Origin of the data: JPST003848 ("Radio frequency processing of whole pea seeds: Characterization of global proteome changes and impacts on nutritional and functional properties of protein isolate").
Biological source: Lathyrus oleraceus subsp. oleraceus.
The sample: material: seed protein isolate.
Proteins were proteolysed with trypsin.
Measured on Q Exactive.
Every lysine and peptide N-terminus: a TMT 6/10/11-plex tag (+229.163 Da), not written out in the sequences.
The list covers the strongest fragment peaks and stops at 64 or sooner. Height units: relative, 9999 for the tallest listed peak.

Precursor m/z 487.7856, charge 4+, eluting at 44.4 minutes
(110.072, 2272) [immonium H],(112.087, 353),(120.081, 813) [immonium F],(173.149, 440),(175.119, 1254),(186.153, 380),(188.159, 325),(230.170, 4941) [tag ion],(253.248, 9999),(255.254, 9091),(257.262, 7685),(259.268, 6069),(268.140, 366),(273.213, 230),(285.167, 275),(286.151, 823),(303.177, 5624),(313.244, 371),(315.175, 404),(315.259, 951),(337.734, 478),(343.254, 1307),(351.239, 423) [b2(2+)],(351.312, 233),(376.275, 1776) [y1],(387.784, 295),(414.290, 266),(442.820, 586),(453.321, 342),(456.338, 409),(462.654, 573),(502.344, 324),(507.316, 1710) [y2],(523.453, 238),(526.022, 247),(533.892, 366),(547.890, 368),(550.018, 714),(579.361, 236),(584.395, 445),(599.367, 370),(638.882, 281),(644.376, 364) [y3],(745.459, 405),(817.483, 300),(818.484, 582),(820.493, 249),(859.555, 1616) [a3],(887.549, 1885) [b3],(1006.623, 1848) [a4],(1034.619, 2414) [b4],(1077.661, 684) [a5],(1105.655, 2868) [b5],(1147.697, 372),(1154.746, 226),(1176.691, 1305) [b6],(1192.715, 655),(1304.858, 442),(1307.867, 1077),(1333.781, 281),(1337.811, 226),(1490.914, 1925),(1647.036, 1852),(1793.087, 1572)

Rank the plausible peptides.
{"KNWFAAQHMK": "near certain, 99%"}

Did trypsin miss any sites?
n = 1; after K1.